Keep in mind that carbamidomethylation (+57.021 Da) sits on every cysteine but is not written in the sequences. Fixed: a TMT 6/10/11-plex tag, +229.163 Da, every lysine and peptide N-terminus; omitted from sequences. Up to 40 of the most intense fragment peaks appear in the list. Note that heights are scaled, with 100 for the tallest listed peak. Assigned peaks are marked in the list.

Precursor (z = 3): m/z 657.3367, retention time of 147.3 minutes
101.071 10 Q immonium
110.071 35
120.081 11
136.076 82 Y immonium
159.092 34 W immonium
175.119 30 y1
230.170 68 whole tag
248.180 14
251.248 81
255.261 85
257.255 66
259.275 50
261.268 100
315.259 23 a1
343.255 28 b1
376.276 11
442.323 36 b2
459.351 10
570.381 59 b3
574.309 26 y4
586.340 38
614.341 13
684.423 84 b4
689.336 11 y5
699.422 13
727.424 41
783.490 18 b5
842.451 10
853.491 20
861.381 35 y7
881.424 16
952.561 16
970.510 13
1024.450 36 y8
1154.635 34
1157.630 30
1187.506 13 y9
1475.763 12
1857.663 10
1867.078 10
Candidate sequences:
1. IVQNVYYGDDWNVR, very strong
Modified residues: only the fixed ones; Elemental formula: C87[13C]4H133N22[15N]O26; Calculated monoisotopic mass: 1968.9897 Da; Matched intensity: 45%; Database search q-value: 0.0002; Protein: Protein sleepless (MGAL_10B075248, A0A8B6EIQ6); Residues: 62-75; Species: Mytilus galloprovincialis; Residues whose order the peaks leave open: G8-D9, W11-V13

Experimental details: Source organism: Mytilus galloprovincialis. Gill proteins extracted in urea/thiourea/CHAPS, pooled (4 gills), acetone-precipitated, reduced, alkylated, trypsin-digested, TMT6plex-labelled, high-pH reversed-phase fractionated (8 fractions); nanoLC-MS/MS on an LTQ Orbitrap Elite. Sample details: run type: fraction series; material: gills; mixed conditions: control, solvent control (acetone) and TDCPP 10 µg/L at 7 and 28 days; extract: high pH reversed-phase peptide fraction; fraction: fraction 7. Protein digestion was performed with trypsin. The instrument was LTQ Orbitrap Elite.